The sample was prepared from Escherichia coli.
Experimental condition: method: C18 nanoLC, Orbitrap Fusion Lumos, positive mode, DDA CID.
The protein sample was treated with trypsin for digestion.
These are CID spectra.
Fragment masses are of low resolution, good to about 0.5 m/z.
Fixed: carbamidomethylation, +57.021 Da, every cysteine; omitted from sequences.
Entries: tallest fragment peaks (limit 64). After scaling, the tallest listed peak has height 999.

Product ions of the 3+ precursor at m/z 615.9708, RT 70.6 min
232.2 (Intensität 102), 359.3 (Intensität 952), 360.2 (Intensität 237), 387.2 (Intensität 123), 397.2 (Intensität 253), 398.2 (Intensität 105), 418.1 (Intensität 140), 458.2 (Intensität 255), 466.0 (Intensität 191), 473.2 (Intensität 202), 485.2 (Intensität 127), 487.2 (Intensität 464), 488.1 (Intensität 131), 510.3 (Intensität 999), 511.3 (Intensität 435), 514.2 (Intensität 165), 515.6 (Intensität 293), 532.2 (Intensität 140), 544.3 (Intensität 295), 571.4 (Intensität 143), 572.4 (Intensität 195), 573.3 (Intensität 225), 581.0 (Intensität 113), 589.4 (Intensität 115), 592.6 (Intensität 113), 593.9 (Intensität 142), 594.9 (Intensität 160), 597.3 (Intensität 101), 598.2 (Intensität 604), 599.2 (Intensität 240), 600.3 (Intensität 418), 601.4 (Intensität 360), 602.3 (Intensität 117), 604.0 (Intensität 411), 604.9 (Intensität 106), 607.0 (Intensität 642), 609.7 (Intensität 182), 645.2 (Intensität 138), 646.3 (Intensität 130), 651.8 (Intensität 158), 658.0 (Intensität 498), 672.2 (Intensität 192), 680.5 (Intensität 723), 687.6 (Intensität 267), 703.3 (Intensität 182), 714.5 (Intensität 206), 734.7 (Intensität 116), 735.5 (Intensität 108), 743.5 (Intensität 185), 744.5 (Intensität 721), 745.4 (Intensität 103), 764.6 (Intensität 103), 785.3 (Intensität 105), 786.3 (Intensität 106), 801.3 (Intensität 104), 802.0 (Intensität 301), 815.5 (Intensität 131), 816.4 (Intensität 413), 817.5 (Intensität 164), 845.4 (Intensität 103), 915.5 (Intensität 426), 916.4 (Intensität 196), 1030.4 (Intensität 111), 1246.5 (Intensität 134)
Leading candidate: GADLM(ox)QALVDSELQPSR (firm, 99%)
Elemental formula: C76H128N22O29S; Error: -1.8 ppm; Matched intensity: 39%; Species: Escherichia coli; Order taken from the database: G1-D3, L4-A7, L8-V9, D10-E12, P15-R17
Fragment annotation: 359.3 = y3; 487.2 = y4; 600.3 = y5; 572.4 = y10^2; 802.0 = y14^2; 703.3 = b7; 915.5 = b9; 458.2 = b9^2; 1246.5 = b12; 680.5 = b13^2; 744.5 = b14^2; 735.5 = b14-H2O^2; 515.6 = b10^2 or y9^2; 816.4 = y7 or b8; 1030.4 = b10 or y9; 360.2 = y3 M+1; 488.1 = y4 M+1; 916.4 = b9 M+1